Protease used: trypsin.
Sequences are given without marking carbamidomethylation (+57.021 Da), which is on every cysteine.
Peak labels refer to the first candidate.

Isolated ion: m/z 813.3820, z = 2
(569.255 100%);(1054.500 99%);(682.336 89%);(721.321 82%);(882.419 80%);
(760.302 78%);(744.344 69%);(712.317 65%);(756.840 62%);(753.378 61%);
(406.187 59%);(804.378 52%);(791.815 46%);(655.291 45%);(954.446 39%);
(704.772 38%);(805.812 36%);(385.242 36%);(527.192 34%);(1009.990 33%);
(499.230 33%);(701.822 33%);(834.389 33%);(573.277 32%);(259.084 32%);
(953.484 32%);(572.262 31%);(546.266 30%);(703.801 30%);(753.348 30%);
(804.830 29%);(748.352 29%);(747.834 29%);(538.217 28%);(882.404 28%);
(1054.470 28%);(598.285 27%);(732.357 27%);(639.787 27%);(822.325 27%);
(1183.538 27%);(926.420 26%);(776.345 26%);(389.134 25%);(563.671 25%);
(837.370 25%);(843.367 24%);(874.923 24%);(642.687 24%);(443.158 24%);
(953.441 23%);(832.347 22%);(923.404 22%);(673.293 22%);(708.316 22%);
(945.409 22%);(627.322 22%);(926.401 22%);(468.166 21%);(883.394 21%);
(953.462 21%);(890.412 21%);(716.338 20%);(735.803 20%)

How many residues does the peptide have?
Number of residues: 15.

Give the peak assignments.
y4 406.19, y5 569.26, b5 572.26, b6-H2O 655.29, b6 673.29, y6 682.34, y13-H2O++ 712.32, y13++ 721.32, b7 744.34, y14-H2O++ 747.83, y7 753.38, y14++ 756.84, p-H2O++ 804.38, y8 882.42, b9-H2O 926.40, y9 953.46, y10 1054.50, y11 1183.54

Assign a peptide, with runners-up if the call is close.
LAEEETAEAIYSGDK
Chance of being right: 0.99
Could also be: none

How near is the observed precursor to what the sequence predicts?
Calculation gives m/z 813.3807, hence an error of +1.6 ppm.

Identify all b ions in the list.
b5, b6 and b7.

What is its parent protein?
UDP-glucose:glycoprotein glucosyltransferase 1 (Uggt2, E9Q4X2), residues 802 to 816.